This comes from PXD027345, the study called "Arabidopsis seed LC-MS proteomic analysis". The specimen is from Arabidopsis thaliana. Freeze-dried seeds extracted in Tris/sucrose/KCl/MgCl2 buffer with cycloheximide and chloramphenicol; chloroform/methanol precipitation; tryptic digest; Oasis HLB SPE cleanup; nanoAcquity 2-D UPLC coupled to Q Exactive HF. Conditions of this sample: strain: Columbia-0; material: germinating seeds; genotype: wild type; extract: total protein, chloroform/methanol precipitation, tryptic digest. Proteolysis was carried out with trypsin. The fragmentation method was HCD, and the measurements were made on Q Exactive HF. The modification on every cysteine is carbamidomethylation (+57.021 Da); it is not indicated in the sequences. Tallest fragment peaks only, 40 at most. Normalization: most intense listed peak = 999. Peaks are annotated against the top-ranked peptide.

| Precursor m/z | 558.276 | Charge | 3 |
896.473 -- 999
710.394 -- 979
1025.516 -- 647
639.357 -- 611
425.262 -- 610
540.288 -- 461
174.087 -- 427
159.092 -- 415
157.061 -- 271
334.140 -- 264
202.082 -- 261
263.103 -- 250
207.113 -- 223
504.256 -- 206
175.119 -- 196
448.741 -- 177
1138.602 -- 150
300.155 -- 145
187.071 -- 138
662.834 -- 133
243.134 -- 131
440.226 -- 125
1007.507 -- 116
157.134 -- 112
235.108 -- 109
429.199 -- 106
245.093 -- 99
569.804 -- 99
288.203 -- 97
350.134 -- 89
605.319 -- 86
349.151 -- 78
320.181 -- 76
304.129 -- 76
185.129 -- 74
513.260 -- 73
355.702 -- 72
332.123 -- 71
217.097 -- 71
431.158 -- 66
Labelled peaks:
157.134 int(AL-CO)
159.092 Imm-W
174.087 a2
175.119 y1
185.129 int(AL)
187.071 int(DA)
202.082 b2
207.113 int(SF-CO)
217.097 int(SF-H2O)
235.108 int(SF)
243.134 int(LE)
263.103 int(FD)
288.203 y2
300.155 int(DAL)
320.181 y5 2+
332.123 b3-NH3
334.140 int(FDA)
349.151 b3
350.134 int(SFD)
355.702 y6 2+
425.262 y3
429.199 int(DALE)
440.226 y7-NH3 2+
448.741 y7 2+
504.256 y8-H2O 2+
513.260 y8 2+
540.288 y4
569.804 y9 2+
605.319 y10 2+
639.357 y5
662.834 y11 2+
710.394 y6
896.473 y7
1007.507 y8-H2O
1025.516 y8
1138.602 y9
Putative IDs:
- NSFDALEWAVDHLR	0.99
Formula: C75H109N21O23 | Calculated monoisotopic mass: 1671.8005 Da